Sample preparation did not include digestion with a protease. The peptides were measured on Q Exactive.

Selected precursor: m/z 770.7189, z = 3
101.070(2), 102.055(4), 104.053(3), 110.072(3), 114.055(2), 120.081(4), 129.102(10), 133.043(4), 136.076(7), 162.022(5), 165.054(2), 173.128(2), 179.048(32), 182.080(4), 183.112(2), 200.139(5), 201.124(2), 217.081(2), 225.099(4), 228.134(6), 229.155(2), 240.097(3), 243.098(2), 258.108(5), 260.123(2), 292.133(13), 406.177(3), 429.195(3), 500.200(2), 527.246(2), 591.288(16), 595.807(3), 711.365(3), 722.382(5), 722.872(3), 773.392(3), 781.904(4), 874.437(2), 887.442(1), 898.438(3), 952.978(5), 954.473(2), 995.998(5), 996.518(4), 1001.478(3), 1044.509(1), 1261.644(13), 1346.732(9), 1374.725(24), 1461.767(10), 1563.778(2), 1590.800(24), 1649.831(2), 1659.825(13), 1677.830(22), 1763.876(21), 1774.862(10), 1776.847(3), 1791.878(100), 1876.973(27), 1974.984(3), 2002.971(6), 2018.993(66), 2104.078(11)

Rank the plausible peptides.
TRAFDQIRMAAISESNINLC[Carbamidomethyl]
Confidence: 99%

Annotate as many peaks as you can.
immonium Q 101.07
immonium E 102.06
immonium M 104.05
immonium F 120.08
immonium C(cam) 133.04
int(IS-CO) 173.13
y1+ 179.05
int(IS-H2O) 183.11
int(NI-CO) 200.14
int(IS) 201.12
int(SE) 217.08
int(NI) 228.13
y2+ 292.13
y3+ 406.18
b5+ 591.29
b10++ 595.81
b13-H2O++ 722.38
b13-NH3++ 722.87
b16-H2O++ 887.44
b17++ 952.98
b11+ 1261.64
a12+ 1346.73
b12+ 1374.73
b13+ 1461.77
b14+ 1590.80
a15+ 1649.83
b15-H2O+ 1659.83
b15+ 1677.83
a16+ 1763.88
b16-NH3+ 1774.86
b16+ 1791.88
b18+ 2018.99